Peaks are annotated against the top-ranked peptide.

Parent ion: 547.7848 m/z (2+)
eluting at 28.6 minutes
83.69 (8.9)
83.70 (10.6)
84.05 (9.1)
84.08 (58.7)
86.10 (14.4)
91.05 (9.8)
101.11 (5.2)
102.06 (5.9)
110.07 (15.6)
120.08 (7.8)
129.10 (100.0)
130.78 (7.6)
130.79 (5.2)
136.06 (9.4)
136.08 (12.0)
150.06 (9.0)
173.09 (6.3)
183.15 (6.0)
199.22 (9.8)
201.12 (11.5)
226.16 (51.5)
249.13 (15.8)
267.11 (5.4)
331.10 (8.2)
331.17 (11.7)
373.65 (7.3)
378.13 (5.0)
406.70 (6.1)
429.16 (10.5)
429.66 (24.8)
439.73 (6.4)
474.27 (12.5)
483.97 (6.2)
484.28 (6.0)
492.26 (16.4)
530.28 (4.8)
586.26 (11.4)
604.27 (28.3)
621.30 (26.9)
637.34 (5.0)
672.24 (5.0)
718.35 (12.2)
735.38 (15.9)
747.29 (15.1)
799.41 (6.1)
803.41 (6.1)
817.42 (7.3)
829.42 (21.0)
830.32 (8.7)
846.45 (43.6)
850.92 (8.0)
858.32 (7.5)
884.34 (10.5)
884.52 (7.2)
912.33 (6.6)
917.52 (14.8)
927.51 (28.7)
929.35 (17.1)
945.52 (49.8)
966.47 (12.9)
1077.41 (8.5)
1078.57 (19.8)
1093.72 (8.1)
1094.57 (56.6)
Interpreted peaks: [(150.06, "y1"), (249.13, "y2"), (474.27, "y4"), (803.41, "y7"), (966.47, "y8"), (621.30, "b5"), (718.35, "b6"), (846.45, "b7"), (945.52, "b8"), (604.27, "b5-NH3"), (829.42, "b7-NH3"), (927.51, "b8-H2O"), (101.11, "a1"), (917.52, "a8"), (1094.57, "p"), (84.05, "immonium Q-NH3"), (84.08, "immonium K-NH3"), (136.08, "immonium Y")]
ID: KYQSNPKVM
Certainty: firm, 99%
Modifications: none | Calculated monoisotopic mass: 1093.5590 Da | Error: -3.6 ppm | Bond coverage: 6 of 8 | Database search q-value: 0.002 | Measured neutral mass: 1093.555 Da

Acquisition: The sample derives from Homo sapiens. The sample: material: lung tumor tissue; clinical group: non-small cell lung carcinoma; extract: MHC class I immunoprecipitation (W6/32), eluted peptides. Digestion enzyme: none used. These spectra were measured on orbitrap.